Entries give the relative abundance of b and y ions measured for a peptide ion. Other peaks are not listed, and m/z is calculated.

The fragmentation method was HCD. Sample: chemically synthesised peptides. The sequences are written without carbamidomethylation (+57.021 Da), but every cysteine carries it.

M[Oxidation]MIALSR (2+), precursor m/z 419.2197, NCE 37
175.119[95] "y1";
262.151[15] "y2";
279.083[30] "b2";
375.235[25] "y3";
446.272[88] "y4";
559.356[100] "y5"

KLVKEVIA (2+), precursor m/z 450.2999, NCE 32
203.139[53] "y2";
242.186[11] "b2";
299.700[4] "b5^2+";
341.255[33] "b3";
349.234[26] "b6^2+";
405.776[14] "b7^2+";
469.350[14] "b4";
559.345[14] "y5";
598.392[25] "b5";
658.413[27] "y6";
697.461[100] "b6";
771.497[15] "y7";
810.545[11] "b7"

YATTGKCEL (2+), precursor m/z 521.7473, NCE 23
132.102[11] "y1";
235.108[64] "b2";
261.145[1] "y2";
336.155[15] "b3";
354.173[2] "y6^2+";
404.697[21] "y7^2+";
421.175[4] "y3";
437.203[2] "b4";
456.200[13] "b8^2+";
549.270[4] "y4";
606.292[30] "y5";
622.320[2] "b6";
707.339[36] "y6";
782.350[5] "b7";
808.387[100] "y7";
879.424[19] "y8";
911.393[18] "b8"